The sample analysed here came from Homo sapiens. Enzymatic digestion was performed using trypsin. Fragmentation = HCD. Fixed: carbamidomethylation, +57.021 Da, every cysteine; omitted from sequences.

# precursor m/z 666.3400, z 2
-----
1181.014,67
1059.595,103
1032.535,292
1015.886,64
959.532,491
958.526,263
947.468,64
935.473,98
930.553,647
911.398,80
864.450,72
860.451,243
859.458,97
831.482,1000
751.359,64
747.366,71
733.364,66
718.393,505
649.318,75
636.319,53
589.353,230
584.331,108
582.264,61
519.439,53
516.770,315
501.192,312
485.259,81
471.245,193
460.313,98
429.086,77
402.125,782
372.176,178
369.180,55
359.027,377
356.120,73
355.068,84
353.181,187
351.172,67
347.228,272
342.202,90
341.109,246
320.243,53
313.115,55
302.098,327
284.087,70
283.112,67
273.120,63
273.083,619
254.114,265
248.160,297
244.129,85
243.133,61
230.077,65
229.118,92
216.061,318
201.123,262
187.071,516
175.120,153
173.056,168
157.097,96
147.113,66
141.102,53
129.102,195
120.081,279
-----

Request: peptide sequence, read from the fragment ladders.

The neutral mass is 1330.665 Da for the 2+ precursor at m/z 666.3400.

Starting from water plus a proton (19.018), the y series reads from the C-terminus:
y1 147.113: +128.095 = K
y2 248.160: +101.047 = T
y3 347.228: +99.068 = V
y4 460.313: +113.085 = L/I
y5 589.353: +129.040 = E
y6 718.393: +129.040 = E
y7 831.482: +113.089 = L/I
y8 930.553: +99.071 = V
y9 1059.595: +129.042 = E
Interval from the last y ion to the full peptide (MH+): 272.08 = a gap, not read here

b-ion ladder, read starting at the N-terminus, from a single proton (1.007):
b ion 216.061: +215.054 = a gap, not read here
b ion 273.083: +57.022 = G
b ion 402.125: +129.042 = E
b ion 501.192: +99.067 = V

These steps get as far as [gap 215.054]GEVLEELVTK, leaving the gaps open. Each L may be isoleucine.

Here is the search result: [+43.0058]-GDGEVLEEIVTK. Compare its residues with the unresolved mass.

[+43.0058]-GD weighs 215.054, for the gap of 215.054.
Peptide mass: 1330.662 Da (calculated).

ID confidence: confident, 99%
Annotated peaks: 831.482 = y7, 402.125 = b4, 930.553 = y8, 273.083 = b3, 187.071 = int GE, 718.393 = y6, 302.098 = int DGE, 216.061 = b2, 501.192 = b5, 248.160 = y2, 347.228 = y3, 201.123 = int VT, 589.353 = y5, 129.102 = y1-18, 471.245 = int EVLE, 372.176 = int LEE, 173.056 = int DG, 1059.595 = y9, 460.313 = y4, 229.118 = int EV, 342.202 = int EVL, 485.259 = int LEEI, 284.087 = int DGE-18, 147.113 = y1, 243.133 = int LE